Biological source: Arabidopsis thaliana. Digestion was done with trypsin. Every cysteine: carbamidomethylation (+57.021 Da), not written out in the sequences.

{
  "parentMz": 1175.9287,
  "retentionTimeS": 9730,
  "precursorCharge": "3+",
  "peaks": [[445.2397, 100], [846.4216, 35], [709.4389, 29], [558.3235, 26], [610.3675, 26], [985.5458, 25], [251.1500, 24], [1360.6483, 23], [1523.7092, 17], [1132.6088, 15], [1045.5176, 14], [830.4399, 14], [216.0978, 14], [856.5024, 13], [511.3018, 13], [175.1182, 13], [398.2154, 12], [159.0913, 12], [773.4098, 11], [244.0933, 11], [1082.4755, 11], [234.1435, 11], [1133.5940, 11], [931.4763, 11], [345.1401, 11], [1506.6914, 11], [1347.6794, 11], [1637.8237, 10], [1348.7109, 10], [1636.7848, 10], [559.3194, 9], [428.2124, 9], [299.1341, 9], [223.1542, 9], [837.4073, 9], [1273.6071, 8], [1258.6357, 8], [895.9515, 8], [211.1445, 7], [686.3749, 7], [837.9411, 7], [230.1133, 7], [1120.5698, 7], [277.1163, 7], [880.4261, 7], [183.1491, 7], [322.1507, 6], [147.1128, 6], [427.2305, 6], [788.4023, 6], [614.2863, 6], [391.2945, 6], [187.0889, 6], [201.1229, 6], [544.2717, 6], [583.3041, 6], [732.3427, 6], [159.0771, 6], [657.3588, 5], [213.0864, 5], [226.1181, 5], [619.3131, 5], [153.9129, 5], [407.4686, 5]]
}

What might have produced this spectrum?
HLFLVVFEFSGATNEVVLYWENTGSQLPNSK
Confidence: firm, 99%

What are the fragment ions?
y1 = 147.1128 | TG internal = 159.0771 | imm(W) = 159.0913 | LP-CO internal = 183.1491 | LP internal = 211.1445 | TN internal = 216.0978 | a2 = 223.1542 | GAT internal = 230.1133 | y2 = 234.1435 | NE internal = 244.0933 | b2 = 251.1500 | FE internal = 277.1163 | PNS internal = 299.1341 | TNE internal = 345.1401 | b3 = 398.2154 | y4-H2O = 427.2305 | y4-NH3 = 428.2124 | y4 = 445.2397 | b4 = 511.3018 | y5 = 558.3235 | b5 = 610.3675 | y6 = 686.3749 | b6 = 709.4389 | y7 = 773.4098 | y8 = 830.4399 | b15-H2O 2+ = 837.4073 | b15 2+ = 846.4216 | b7 = 856.5024 | b16 2+ = 895.9515 | y9 = 931.4763 | b8 = 985.5458 | y10 = 1045.5176 | b9 = 1132.6088 | b11-H2O = 1258.6357 | b12 = 1347.6794 | y12 = 1360.6483 | y13-NH3 = 1506.6914 | y13 = 1523.7092 | y14 = 1636.7848 | b29-H2O 2+ = 1637.8237

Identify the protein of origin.
Transducin/WD40 repeat-like superfamily protein (TWD40-1, F4J0P2), residues 519 to 549 (not unique: other genes encoding it, 5).